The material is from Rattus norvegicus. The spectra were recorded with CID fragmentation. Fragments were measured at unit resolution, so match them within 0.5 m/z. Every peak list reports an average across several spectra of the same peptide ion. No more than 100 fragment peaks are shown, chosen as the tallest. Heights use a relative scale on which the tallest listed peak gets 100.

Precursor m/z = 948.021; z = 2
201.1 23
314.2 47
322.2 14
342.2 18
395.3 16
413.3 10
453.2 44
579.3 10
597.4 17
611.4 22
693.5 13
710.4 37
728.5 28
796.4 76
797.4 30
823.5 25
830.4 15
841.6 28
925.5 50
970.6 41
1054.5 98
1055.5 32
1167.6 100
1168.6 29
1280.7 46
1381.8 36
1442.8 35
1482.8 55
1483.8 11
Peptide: SLIVTTLLEEPFVMFR 99%
Modified residues: none
Chemical formula: C89H143N19O24S
Calculated mass: 1894.0274 Da
Matched intensity: 92%
Bond coverage: 11 of 15
Organism: Rattus norvegicus
Order not shown by the fragments: S1-L2, P11-V13, F15-R16
Ion assignments: 201.1 b2, 314.2 b3, 322.2 y2, 395.3 b4-H2O, 413.3 b4, 453.2 y3, 597.4 b6-H2O, 710.4 b7-H2O, 728.5 b7, 796.4 y6, 797.4 y6 M+1, 823.5 b8-H2O, 841.6 b8, 925.5 y7, 970.6 b9, 1054.5 y8, 1055.5 y8 M+1, 1167.6 y9, 1168.6 y9 M+1, 1280.7 y10, 1381.8 y11, 1442.8 b13, 1482.8 y12, 1483.8 y12 M+1